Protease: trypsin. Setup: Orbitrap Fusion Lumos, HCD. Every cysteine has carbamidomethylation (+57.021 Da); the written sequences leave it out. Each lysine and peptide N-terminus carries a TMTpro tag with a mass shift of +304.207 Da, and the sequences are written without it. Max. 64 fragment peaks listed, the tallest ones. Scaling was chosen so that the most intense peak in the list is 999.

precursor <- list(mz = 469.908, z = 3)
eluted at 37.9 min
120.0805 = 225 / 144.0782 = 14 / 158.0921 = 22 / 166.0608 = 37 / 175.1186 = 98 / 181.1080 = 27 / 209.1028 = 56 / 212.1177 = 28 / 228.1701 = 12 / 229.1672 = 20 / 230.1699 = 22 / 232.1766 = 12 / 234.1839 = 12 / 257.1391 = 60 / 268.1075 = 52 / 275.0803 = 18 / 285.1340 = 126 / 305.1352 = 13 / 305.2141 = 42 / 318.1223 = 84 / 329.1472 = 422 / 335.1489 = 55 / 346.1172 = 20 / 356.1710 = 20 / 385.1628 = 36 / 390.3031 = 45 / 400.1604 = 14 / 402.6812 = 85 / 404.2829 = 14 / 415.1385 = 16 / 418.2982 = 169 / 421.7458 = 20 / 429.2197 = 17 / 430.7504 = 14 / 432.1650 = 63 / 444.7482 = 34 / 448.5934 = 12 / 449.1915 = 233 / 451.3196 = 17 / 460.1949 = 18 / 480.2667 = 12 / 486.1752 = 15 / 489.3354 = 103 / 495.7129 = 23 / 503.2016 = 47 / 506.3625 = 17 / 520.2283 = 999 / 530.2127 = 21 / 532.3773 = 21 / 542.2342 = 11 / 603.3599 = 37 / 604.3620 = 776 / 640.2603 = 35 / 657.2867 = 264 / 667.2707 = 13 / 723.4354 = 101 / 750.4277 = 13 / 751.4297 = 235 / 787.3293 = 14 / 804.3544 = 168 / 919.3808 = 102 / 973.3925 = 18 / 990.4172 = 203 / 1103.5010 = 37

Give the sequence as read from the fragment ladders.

Converting the precursor at m/z 469.908 (3+) to neutral mass gives 1406.702 Da.

y ladder as read from the C-terminus, with water plus a proton (19.018) as the base:
y1 175.1186: +156.1008 = R
y2 335.1489: +160.0303 = C(+57.02)
y3 449.1915: +114.0426 = N
y4 520.2283: +71.0368 = A
y5 657.2867: +137.0584 = H
y6 804.3544: +147.0677 = F
y7 919.3808: +115.0264 = D
y8 990.4172: +71.0364 = A
MH+ exceeds the last y ion by 417.29, corresponding to L/I with the terminal +304.21

b series (read from the N-terminus; start 1.007, a proton):
b1 418.2982: +417.2909 = L/I with the terminal +304.21
b2 489.3354: +71.0372 = A
b3 604.3620: +115.0266 = D
b4 751.4297: +147.0677 = F

The peptide matched here is LADFHANCR; its mass is calculated as 1406.705 Da. The mass differences alone cannot distinguish L from I.

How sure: almost certain
Fragment annotation:
| m/z | ion |
|---|---|
| 120.08 | immonium F |
| 158.09 | y(1)-NH3 |
| 175.12 | y(1) |
| 181.11 | internal-HA-CO |
| 209.10 | internal-HA |
| 257.14 | internal-FH-CO |
| 275.08 | internal-NC |
| 285.13 | internal-FH |
| 305.21 | cleaved tag |
| 318.12 | y(2)-NH3 |
| 329.15 | y(5)++ |
| 335.15 | y(2) |
| 346.12 | internal-ANC |
| 356.17 | internal-FHA |
| 390.30 | a(1) |
| 400.16 | internal-DFH |
| 402.68 | y(6)++ |
| 418.30 | b(1) |
| 432.17 | y(3)-NH3 |
| 444.75 | b(5)++ |
| 449.19 | y(3) |
| 460.19 | y(7)++ |
| 480.27 | b(6)++ |
| 489.34 | b(2) |
| 495.71 | y(8)++ |
| 503.20 | y(4)-NH3 |
| 520.23 | y(4) |
| 604.36 | b(3) |
| 640.26 | y(5)-NH3 |
| 657.29 | y(5) |
| 723.44 | a(4) |
| 751.43 | b(4) |
| 787.33 | y(6)-NH3 |
| 804.35 | y(6) |
| 919.38 | y(7) |
| 973.39 | y(8)-NH3 |
| 990.42 | y(8) |